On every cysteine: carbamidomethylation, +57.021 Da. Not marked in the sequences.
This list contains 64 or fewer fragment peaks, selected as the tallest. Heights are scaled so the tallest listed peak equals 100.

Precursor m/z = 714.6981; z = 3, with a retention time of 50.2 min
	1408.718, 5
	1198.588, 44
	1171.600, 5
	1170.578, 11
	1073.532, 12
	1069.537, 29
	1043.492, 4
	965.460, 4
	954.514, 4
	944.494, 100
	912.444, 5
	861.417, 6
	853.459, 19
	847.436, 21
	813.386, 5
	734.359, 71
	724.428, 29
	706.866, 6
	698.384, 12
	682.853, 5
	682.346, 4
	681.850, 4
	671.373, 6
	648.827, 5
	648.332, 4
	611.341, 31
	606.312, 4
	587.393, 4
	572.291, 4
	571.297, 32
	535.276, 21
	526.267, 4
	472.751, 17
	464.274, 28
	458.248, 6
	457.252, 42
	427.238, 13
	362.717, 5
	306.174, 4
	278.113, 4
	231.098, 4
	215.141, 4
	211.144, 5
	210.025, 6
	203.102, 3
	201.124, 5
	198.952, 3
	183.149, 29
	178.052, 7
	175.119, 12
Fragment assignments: y1 +R (175.119), y4 +PGQ (457.252), y5 +N (571.297), y6 +Y (734.359), y7 +I (847.436), y8 +P (944.494), y8++ (472.751), y9 +Q(+0.98) (1073.532), b4 (464.274), b5 +F (611.341), b5++ (306.174), b6 +L (724.428), b6++ (362.717), b7 +Q(+0.98) (853.459), b7++ (427.238), b8 +T (954.514), b9 +D (1069.537), b9++ (535.276), b10 +Q(+0.98) (1198.588), b11++ +P (648.332), b12 +I (1408.718), b9-H2O++ (526.267), int(PI-CO) (183.149), int(Q(+0.98)T-CO) (203.102), int(PI) (211.144), int(Q(+0.98)T) (231.098), int(YN) (278.113)
Plausible peptides:
* RGHLFLQ(+0.98)TDQ(+0.98)PIYNPGQR, near certain
PTMs: deamidation on Q7 and deamidation on Q10
Calculated mass: 2141.0654 Da
Explained intensity: 82%
Backbone bonds with an ion: 12 of 17
Residues whose order the peaks leave open: R1-L4, P15-Q17

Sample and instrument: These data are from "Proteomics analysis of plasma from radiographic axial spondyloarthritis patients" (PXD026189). The sample material stems from Homo sapiens. Plasma proteomics of biologic-naive axial spondyloarthritis patients before and during treatment with the TNF inhibitor adalimumab, sampled at baseline, day 3-5, week 2 and week 14. Patients were classified as responders or non-responders by ASAS20 at week 14 to find markers of treatment effect and response. For digestion, trypsin was used. These spectra were measured on Q Exactive HF.